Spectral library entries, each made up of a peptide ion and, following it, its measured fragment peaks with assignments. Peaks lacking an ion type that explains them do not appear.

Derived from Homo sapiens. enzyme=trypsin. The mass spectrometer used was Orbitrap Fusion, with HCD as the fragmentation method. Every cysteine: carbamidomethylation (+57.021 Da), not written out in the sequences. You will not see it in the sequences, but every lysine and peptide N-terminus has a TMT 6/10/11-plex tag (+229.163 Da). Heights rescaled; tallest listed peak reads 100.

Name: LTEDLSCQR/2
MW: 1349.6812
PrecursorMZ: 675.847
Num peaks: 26
133.042 12 immonium C(cam)
158.092 5 y1-NH3
175.118 32 y1
230.169 100 tag ion
286.150 9 y2-NH3
303.175 5 y2
315.258 13 a1
343.253 18 b1
346.122 5 internal-TED
444.300 4 b2
446.178 6 y3-NH3
463.203 5 y3
550.234 5 y4
573.338 8 b3
663.322 41 y5
666.832 3 precursor-H2O^2
667.343 3 precursor-NH3^2
688.368 50 b4
778.340 8 y6
801.455 12 b5
870.467 6 b6-H2O
888.488 12 b6
907.386 6 y7
1008.435 19 y8
1020.517 4 a7
1048.519 4 b7
Match probability: 0.99

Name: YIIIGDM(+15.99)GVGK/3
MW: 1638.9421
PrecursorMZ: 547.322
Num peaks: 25
136.076 3 immonium Y
157.098 2 internal-GV
171.112 2 internal-IG
177.069 2 internal-M(+15.99)G-CO
205.064 5 internal-M(+15.99)G
230.170 28 tag ion
263.069 4 internal-DM(+15.99)
286.138 6 internal-IGD
320.090 10 internal-GDM(+15.99)
365.237 5 a1
376.275 14 y1
393.233 24 b1
433.296 100 y2
478.323 7 a2
506.317 47 b2
532.365 10 y3
589.385 26 y4
591.403 3 a3
619.400 58 b3
732.487 13 b4
789.513 6 b5
844.467 3 y7-CH4SO
904.532 23 b6
1051.572 2 b7
1108.594 2 b8
Match probability: 0.99